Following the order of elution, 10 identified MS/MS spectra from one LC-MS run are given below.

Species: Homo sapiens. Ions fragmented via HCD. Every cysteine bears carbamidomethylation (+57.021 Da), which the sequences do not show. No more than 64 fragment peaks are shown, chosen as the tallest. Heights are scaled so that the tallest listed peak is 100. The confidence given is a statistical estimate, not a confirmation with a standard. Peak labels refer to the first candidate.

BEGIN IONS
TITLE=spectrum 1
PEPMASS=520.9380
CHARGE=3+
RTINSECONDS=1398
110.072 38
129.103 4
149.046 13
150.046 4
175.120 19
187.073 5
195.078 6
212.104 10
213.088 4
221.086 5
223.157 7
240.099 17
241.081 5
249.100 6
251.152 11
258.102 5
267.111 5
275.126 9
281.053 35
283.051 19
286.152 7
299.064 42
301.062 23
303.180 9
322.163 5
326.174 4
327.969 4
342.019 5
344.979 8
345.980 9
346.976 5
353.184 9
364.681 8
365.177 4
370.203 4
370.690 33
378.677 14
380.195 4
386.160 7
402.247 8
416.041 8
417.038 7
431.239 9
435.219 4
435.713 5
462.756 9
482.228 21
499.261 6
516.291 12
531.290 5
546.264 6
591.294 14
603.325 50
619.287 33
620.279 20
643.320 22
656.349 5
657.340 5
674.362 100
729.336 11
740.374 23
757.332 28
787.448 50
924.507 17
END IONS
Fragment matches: y1+ +R at 175.120 | y2+ +Q at 303.180 | y3+ +V at 402.247 | y4+ +N at 516.291 | y5+ +S at 603.325 | y6+ +A at 674.362 | y7+ +L at 787.448 | y8+ +H at 924.507 | y8++ at 462.756 | y9++ +H at 531.290 | y2-NH3+ at 286.152 | y4-NH3+ at 499.261 | y6-H2O+ at 656.349 | y6-NH3+ at 657.340 | b2-H2O+ at 240.099 | b2-NH3+ at 241.081 | b3-H2O+ at 353.184 | b4-H2O+ at 482.228 | b5-H2O+ at 619.287 | b6-NH3+ at 757.332 | b6-H2O++ at 378.677 | b7-H2O++ at 435.219 | b7-NH3++ at 435.713 | internal HL-CO at 223.157 | internal EH-H2O at 249.100 | internal HL at 251.152 | internal EH at 267.111 | internal HH at 275.126 | internal IEH at 380.195 | Imm-H at 110.072
Ranking:
- QEIEHHLASNVQR (99%)
Mods: none

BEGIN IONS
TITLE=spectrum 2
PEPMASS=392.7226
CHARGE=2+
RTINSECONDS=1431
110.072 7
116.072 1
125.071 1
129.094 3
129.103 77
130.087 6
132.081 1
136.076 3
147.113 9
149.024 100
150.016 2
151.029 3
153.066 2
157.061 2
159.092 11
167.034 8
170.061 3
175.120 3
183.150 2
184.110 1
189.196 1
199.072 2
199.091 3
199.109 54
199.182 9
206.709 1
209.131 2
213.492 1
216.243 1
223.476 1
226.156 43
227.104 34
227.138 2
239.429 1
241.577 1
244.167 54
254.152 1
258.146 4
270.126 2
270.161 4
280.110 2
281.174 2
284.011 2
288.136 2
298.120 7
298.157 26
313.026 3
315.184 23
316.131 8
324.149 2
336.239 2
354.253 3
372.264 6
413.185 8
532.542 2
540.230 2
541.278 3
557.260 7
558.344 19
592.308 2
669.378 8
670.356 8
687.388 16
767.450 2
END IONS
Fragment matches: y1+ +K at 147.113 | y2+ +P at 244.167 | y3+ +K at 372.264 | y4+ +W at 558.344 | y5+ +E at 687.388 | b2+ +PE at 227.104 | b3+ +W at 413.185 | b4+ +K at 541.278 | y1-H2O+ at 129.103 | y1-NH3+ at 130.087 | y2-H2O+ at 226.156 | y2-NH3+ at 227.138 | y3-H2O+ at 354.253 | y5-H2O+ at 669.378 | y5-NH3+ at 670.356 | a2+ at 199.109 | Imm-W at 159.092
Ranking:
- PEWKPK (99%)
Mods: none

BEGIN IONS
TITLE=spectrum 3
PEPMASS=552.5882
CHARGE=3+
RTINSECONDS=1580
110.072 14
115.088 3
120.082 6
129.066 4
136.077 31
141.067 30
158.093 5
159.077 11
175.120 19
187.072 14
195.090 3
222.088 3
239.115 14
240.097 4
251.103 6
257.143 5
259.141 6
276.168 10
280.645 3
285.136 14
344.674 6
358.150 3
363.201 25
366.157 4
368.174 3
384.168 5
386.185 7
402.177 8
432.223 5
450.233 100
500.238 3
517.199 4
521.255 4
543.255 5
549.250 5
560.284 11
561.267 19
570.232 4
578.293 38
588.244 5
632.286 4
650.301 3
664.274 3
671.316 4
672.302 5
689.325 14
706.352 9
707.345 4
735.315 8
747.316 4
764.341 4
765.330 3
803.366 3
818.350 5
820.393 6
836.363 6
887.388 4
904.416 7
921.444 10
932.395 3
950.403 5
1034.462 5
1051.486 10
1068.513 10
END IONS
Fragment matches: y1+ +R at 175.120 | y2+ +T at 276.168 | y3+ +S at 363.201 | y4+ +S at 450.233 | y5+ +Q at 578.293 | y6+ +Q at 706.352 | y7+ +N at 820.393 | y8+ +T at 921.444 | y9+ +F at 1068.513 | b2+ +AD at 187.072 | b5+ +YTH at 588.244 | b6+ +F at 735.315 | b7+ +T at 836.363 | b8+ +N at 950.403 | y1-NH3+ at 158.093 | y2-NH3+ at 259.141 | y4-H2O+ at 432.223 | y5-H2O+ at 560.284 | y5-NH3+ at 561.267 | y5-H2O++ at 280.645 | y6-NH3+ at 689.325 | y6-H2O++ at 344.674 | y7-NH3+ at 803.366 | y8-NH3+ at 904.416 | y9-NH3+ at 1051.486 | b5-H2O+ at 570.232 | b7-H2O+ at 818.350 | b8-H2O+ at 932.395 | a2+ at 159.077 | internal TH at 239.115 | internal HF-CO at 257.143 | internal HF at 285.136 | internal THF-H2O at 368.174 | internal YTH-H2O at 384.168 | internal THF at 386.185 | internal YTH at 402.177 | internal YTHF at 549.250 | Imm-H at 110.072 | Imm-F at 120.082 | Imm-Y at 136.077
Ranking:
- ADYTHFTNQQSSTR (99%)
Mods: none

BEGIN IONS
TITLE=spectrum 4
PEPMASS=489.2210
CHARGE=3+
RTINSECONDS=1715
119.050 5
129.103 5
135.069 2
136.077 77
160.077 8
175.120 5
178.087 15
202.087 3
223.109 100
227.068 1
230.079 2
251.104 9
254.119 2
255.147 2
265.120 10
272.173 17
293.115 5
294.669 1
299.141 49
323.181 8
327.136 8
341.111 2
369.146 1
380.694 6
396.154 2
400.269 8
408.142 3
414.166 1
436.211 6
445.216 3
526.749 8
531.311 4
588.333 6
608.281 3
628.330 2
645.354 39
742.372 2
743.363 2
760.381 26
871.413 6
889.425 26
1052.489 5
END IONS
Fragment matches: y1+ +R at 175.120 | y2+ +P at 272.173 | y3+ +K at 400.269 | y4+ +M at 531.311 | y5+ +G at 588.333 | y5++ at 294.669 | y6+ +G at 645.354 | y6++ at 323.181 | y7+ +D at 760.381 | y7++ at 380.694 | y8+ +E at 889.425 | y8++ at 445.216 | y9+ +Y at 1052.489 | y9++ at 526.749 | y10++ +Y at 608.281 | b2+ +SY at 251.104 | b3+ +Y at 414.166 | y2-NH3+ at 255.147 | y6-NH3+ at 628.330 | y7-H2O+ at 742.372 | y8-H2O+ at 871.413 | y8-H2O++ at 436.211 | b3-H2O+ at 396.154 | a2+ at 223.109 | internal DGG at 230.079 | internal YE-CO at 265.120 | internal YE at 293.115 | internal YY-CO at 299.141 | internal YY at 327.136 | internal YED at 408.142 | Imm-Y at 136.077
Ranking:
- SYYYEDGGMKPR (99%)
Mods: none

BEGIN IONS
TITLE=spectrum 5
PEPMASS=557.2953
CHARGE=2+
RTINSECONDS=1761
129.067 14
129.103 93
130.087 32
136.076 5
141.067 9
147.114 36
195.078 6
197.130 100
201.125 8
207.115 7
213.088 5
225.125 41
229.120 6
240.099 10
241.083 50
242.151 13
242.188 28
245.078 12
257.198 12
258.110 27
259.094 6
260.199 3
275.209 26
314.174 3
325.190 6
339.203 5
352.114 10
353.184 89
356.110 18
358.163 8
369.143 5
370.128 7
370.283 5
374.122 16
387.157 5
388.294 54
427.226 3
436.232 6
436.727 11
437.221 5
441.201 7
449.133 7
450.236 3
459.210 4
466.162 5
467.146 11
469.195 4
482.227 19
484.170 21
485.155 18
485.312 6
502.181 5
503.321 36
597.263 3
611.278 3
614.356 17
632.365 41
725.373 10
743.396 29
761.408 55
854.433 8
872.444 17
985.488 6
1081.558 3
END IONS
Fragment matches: y1+ +K at 147.114 | y2+ +K at 275.209 | y3+ +L at 388.294 | y4+ +D at 503.321 | y5+ +E at 632.365 | y6+ +E at 761.408 | b2+ +(-17.03)-QL at 225.125 | b3+ +Q at 353.184 | b4+ +E at 482.227 | y1-H2O+ at 129.103 | y1-NH3+ at 130.087 | y2-H2O+ at 257.198 | y3-H2O+ at 370.283 | y4-H2O+ at 485.312 | y5-H2O+ at 614.356 | y6-H2O+ at 743.396 | y7-NH3+ at 872.444 | y7-H2O++ at 436.232 | y7-NH3++ at 436.727 | b2-H2O+ at 207.115 | a2+ at 197.130 | a3+ at 325.190 | internal DL-CO at 201.125 | internal DL at 229.120 | internal QE-H2O at 240.099 | internal EE-H2O at 241.083 | internal LQ at 242.151 | internal LK at 242.188 | internal ED at 245.078 | internal QE at 258.110 | internal EE at 259.094 | internal EED-H2O at 356.110 | internal EDL at 358.163 | internal EED at 374.122 | internal QEED at 502.181
Ranking:
- (-17.03)-QLQEEDLKK (99%)
Mods: cyclisation to pyroglutamate on the N-terminus

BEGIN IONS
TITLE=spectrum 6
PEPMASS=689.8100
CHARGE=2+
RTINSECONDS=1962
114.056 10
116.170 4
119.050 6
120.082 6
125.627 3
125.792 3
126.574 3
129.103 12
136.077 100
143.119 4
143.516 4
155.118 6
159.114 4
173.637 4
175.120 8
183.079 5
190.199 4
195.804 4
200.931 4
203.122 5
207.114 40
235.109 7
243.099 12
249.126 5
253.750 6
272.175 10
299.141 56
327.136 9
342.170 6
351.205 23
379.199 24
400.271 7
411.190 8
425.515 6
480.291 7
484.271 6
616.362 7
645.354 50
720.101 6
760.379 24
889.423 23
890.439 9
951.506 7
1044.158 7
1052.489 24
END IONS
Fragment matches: y1+ +R at 175.120 | y2+ +P at 272.175 | y3+ +K at 400.271 | y6+ +GGM at 645.354 | y7+ +D at 760.379 | y8+ +E at 889.423 | y9+ +Y at 1052.489 | b2+ +YY at 327.136 | a2+ at 299.141 | Imm-Y at 136.077
Ranking:
- YYYEDGGMKPR (99%)
Mods: none

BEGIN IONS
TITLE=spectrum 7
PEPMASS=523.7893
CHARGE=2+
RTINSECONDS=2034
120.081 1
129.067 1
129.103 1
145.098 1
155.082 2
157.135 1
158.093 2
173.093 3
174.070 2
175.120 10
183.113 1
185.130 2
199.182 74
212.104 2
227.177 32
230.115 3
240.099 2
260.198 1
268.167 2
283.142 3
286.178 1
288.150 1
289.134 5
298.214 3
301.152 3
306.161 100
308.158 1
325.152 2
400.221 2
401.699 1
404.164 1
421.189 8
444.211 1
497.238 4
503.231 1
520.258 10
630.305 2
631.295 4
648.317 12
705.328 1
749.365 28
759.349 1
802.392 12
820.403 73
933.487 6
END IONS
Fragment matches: y1+ +R at 175.120 | y2+ +M at 306.161 | y3+ +D at 421.189 | y4+ +V at 520.258 | y5+ +Q at 648.317 | y6+ +T at 749.365 | y7+ +A at 820.403 | y8+ +L at 933.487 | b2+ +LL at 227.177 | b3+ +A at 298.214 | y1-NH3+ at 158.093 | y2-H2O+ at 288.150 | y2-NH3+ at 289.134 | y3-NH3+ at 404.164 | y4-NH3+ at 503.231 | y5-H2O+ at 630.305 | y5-NH3+ at 631.295 | y7-H2O+ at 802.392 | y7-H2O++ at 401.699 | a2+ at 199.182 | internal AT-CO at 145.098 | internal AT-H2O at 155.082 | internal LA-CO at 157.135 | internal AT at 173.093 | internal LA at 185.130 | internal TQ-H2O at 212.104 | internal TQ at 230.115 | internal LAT-H2O at 268.167 | internal ATQ-H2O at 283.142 | internal LAT at 286.178 | internal ATQ at 301.152 | internal ATQV at 400.221 | internal TQVD at 444.211
Ranking:
- LLATQVDMR (99%)
Mods: none

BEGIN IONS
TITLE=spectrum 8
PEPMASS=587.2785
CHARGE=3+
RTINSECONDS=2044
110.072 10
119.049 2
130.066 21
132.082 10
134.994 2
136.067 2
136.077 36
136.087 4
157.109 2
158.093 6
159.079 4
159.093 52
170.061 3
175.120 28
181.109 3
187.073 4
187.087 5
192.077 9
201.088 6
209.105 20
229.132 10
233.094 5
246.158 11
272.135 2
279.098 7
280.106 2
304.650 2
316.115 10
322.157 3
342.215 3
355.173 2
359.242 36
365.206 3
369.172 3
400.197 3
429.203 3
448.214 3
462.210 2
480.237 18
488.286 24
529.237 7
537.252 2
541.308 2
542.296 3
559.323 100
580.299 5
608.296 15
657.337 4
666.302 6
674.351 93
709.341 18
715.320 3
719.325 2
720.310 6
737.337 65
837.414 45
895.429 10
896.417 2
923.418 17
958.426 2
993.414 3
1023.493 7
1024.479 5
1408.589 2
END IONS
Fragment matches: y1+ +R at 175.120 | y2+ +A at 246.158 | y3+ +I at 359.242 | y4+ +E at 488.286 | y5+ +A at 559.323 | y6+ +D at 674.351 | y7+ +Y at 837.414 | y8+ +W at 1023.493 | b2+ +AH at 209.105 | b3+ +R at 365.206 | b4+ +D at 480.237 | b5+ +Q at 608.296 | b5++ at 304.650 | b6+ +E at 737.337 | b6++ at 369.172 | b7+ +W at 923.418 | b7++ at 462.210 | y1-H2O+ at 157.109 | y1-NH3+ at 158.093 | y2-NH3+ at 229.132 | y3-NH3+ at 342.215 | y5-H2O+ at 541.308 | y5-NH3+ at 542.296 | b6-H2O+ at 719.325 | b6-NH3+ at 720.310 | a2+ at 181.109 | a5+ at 580.299 | a6+ at 709.341 | internal DA-CO at 159.079 | internal DA at 187.073 | internal AE at 201.088 | internal RD at 272.135 | internal YD at 279.098 | internal DAE at 316.115 | internal RDQ at 400.197 | internal DAEI at 429.203 | internal RDQE at 529.237 | internal HRDQ at 537.252 | Imm-H at 110.072 | Imm-Y at 136.077 | Imm-W at 159.093
Ranking:
- AHRDQEWYDAEIAR (99%)
Mods: none

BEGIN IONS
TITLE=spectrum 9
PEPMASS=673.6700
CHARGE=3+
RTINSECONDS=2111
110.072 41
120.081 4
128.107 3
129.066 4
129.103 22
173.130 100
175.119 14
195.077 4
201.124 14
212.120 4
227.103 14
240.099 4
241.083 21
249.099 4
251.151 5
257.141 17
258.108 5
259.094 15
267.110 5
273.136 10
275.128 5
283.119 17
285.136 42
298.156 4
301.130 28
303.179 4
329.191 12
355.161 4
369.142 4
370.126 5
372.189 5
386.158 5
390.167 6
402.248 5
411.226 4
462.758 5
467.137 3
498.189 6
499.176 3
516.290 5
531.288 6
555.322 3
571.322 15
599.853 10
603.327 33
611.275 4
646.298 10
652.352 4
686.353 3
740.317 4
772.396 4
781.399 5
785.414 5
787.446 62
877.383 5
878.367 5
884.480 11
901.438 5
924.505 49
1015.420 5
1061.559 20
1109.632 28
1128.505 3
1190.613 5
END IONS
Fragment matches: y1+ +R at 175.119 | y2+ +Q at 303.179 | y3+ +V at 402.248 | y4+ +N at 516.290 | y5+ +S at 603.327 | y7+ +LA at 787.446 | y8+ +H at 924.505 | y8++ at 462.758 | y9+ +H at 1061.559 | y9++ at 531.288 | y10+ +E at 1190.613 | y11++ +I at 652.352 | y13++ +Q(+0.98)E at 781.399 | b2+ +SL at 201.124 | y13-H2O++ at 772.396 | y15-NH3++ at 901.438 | a2+ at 173.130 | internal QE-H2O at 240.099 | internal EQ(+0.98)-H2O at 241.083 | internal EH-H2O at 249.099 | internal HL at 251.151 | internal QE at 258.108 | internal EQ(+0.98) at 259.094 | internal EH at 267.110 | internal HH at 275.128 | internal ASNV at 372.189 | Imm-H at 110.072
Ranking:
- SLQEQ(+0.98)EIEHHLASNVQR (98%)
Mods: deamidation on Q5

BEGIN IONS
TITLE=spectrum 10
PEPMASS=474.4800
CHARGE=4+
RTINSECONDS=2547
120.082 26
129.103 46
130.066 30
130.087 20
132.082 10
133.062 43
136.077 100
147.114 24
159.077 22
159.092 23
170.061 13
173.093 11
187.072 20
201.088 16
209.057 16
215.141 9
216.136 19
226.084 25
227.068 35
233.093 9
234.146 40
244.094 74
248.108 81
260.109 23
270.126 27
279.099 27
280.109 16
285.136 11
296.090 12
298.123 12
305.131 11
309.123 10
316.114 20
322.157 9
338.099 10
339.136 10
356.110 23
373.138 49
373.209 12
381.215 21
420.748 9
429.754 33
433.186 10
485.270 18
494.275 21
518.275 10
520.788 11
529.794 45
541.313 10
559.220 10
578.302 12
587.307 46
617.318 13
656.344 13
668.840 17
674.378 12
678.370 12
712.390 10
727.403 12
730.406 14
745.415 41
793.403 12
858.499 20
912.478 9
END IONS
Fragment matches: y4+ at 518.275 | y5+ +R at 674.378 | y6+ +A at 745.415 | y6++ at 373.209 | y7+ +I at 858.499 | y7++ at 429.754 | y8++ +E at 494.275 | y9++ +A at 529.794 | y10++ +D at 587.307 | y11++ +Y at 668.840 | b2+ +DQ at 244.094 | b3+ +E at 373.138 | b4+ +W at 559.220 | y6-H2O+ at 727.403 | y7-H2O++ at 420.748 | y8-H2O++ at 485.270 | y9-H2O++ at 520.788 | y10-H2O++ at 578.302 | b2-H2O+ at 226.084 | b2-NH3+ at 227.068 | b3-NH3+ at 356.110 | internal DA-CO at 159.077 | internal AE-CO at 173.093 | internal DA at 187.072 | internal AE at 201.088 | internal YD at 279.099 | internal DAE at 316.114 | Imm-Y at 136.077 | Imm-W at 159.092
Ranking:
- DQEWYDAEIARKLQ(+0.98)E (99%)
Mods: deamidation on Q14